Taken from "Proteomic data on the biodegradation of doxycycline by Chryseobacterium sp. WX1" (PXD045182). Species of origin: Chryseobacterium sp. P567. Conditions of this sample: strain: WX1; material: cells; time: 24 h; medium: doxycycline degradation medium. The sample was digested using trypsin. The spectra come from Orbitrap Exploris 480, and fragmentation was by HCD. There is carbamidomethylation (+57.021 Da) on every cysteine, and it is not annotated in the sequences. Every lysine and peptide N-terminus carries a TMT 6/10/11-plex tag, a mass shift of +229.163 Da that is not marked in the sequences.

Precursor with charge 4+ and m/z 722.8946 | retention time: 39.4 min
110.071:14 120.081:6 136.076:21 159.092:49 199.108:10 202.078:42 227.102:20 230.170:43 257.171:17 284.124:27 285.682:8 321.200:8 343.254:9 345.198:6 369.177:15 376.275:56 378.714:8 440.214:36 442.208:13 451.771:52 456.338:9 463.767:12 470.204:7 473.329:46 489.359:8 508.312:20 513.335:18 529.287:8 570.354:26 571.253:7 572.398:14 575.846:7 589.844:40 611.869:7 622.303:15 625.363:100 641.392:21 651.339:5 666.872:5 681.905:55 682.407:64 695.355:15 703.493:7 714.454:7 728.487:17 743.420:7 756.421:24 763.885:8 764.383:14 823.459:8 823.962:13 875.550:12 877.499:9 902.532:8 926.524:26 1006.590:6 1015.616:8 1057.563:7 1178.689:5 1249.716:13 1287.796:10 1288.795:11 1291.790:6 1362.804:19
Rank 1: KEADIYAIPEGWMGLDAGHK (prob. 99%)
Modified residues: only the fixed ones
Formula: C123[13C]12H209N28[15N]3O36S
Calculated mass: 2887.5511 Da
Mass error: -0.6 ppm
Intensity explained: 71%
Bonds covered: 13 of 19
Protein: Phosphoglycerate kinase (pgk, A0AAD0YX95)
Observed mass: 2887.549 Da
Residues whose order the peaks leave open: K1-D4, P9-G11, G14-L15
Annotation:
ion	m/z
y1 +K	376.28
y2 +H	513.34
y2²⁺	257.17
y3 +G	570.35
y3²⁺	285.68
y4 +A	641.39
y4²⁺	321.20
y5 +D	756.42
y5²⁺	378.71
y7 +GL	926.52
y7²⁺	463.77
y8 +M	1057.56
y8²⁺	529.29
y12²⁺	763.89
b4	902.53
b4²⁺	451.77
b5 +I	1015.62
b5²⁺	508.31
b6 +Y	1178.69
b6²⁺	589.84
b7 +A	1249.72
b7²⁺	625.36
b8 +I	1362.80
b8²⁺	681.91
b11²⁺ +PEG	823.46
internal PE-CO	199.11
internal PE	227.10
internal PEG	284.12
internal PEGW	470.20
imm(H)	110.07
imm(Y)	136.08
imm(W)	159.09
tag ion	230.17
b8²⁺ M+1	682.41
y12²⁺ M+1	764.38
b11²⁺ M+1	823.96